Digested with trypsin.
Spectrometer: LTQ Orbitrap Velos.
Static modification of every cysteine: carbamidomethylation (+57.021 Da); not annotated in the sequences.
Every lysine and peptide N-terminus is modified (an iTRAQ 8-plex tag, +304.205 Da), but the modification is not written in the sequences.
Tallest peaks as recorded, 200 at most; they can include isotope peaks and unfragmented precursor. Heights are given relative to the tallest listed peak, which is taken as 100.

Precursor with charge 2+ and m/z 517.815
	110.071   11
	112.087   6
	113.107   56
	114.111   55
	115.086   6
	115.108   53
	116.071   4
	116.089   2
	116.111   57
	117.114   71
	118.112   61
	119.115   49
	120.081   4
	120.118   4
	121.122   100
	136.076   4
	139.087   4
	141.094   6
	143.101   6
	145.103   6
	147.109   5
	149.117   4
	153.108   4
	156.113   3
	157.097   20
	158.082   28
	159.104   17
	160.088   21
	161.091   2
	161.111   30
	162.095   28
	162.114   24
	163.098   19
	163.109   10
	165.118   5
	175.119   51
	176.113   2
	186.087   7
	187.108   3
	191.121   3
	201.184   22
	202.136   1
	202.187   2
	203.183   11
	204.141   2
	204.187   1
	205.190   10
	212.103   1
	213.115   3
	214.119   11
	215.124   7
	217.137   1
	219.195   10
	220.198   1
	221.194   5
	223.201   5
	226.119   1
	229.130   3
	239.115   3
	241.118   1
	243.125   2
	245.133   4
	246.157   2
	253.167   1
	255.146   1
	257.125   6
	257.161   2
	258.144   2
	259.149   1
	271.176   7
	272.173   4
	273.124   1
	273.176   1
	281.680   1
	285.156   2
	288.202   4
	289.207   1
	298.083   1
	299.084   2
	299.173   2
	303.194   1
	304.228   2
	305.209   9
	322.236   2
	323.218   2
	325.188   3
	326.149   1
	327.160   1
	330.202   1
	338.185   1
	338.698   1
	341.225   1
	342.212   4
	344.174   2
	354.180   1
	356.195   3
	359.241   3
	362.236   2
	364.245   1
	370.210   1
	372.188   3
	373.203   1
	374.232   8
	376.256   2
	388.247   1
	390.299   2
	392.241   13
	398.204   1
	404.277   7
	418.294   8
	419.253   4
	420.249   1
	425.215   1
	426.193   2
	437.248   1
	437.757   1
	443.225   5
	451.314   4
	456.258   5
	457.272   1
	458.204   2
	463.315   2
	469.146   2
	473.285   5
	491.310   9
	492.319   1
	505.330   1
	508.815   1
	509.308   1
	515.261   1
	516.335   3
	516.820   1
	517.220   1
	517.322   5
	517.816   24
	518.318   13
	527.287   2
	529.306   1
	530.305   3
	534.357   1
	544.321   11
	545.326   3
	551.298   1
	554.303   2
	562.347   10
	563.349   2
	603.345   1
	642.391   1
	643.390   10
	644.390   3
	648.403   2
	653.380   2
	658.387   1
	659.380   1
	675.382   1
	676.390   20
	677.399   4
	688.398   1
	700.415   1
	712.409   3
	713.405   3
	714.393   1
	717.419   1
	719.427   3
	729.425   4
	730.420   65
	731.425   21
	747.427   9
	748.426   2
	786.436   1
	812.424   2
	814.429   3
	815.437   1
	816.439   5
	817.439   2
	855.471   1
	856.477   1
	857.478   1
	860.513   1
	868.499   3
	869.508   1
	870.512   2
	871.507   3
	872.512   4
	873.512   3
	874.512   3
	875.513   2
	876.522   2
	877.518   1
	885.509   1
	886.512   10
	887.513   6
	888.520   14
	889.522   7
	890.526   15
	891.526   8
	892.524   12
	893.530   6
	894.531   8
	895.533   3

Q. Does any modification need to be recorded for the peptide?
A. No reportable modification.

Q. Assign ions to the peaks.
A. 112.087 immonium R-NH3; 113.107 reporter ion; 114.111 reporter ion; 115.108 reporter ion; 116.111 reporter ion; 117.114 reporter ion; 118.112 reporter ion; 119.115 reporter ion; 120.118 reporter ion; 121.122 reporter ion; 175.119 y1; 257.125 ANA internal; 271.176 y2-NH3; 285.156 VAN internal; 288.202 y2; 289.207 y2 iso1; 299.173 NAI internal; 305.209 intact tag; 342.212 y3-NH3; 359.241 y3; 364.245 a1; 370.210 ANAI internal; 392.241 b1; 456.258 y4-NH3; 463.315 a2; 473.285 y4; 491.310 b2; 508.815 parent-H2O^2+; 509.308 parent-NH3^2+; 517.816 parent^2+; 518.318 parent^2+ iso1; 527.287 y5-NH3; 534.357 a3; 544.321 y5; 545.326 y5 iso1; 562.347 b3; 563.349 b3 iso1; 643.390 y6; 644.390 y6 iso1; 658.387 b4-H2O; 676.390 b4; 677.399 b4 iso1; 729.425 b5-H2O; 747.427 b5; 748.426 b5 iso1; 860.513 b6

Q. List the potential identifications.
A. SVANAIR
Probability correct: 99%

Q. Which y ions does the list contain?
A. y1, y2, y3, y4, y5 and y6.

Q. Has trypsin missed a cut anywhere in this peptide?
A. There are none.

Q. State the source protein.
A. T-complex protein 1 subunit delta (PTTT1_LOCUS32567, A0A8J9TGA2), residues 1 to 7.

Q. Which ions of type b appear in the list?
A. b1, b2, b3, b4, b5 and b6.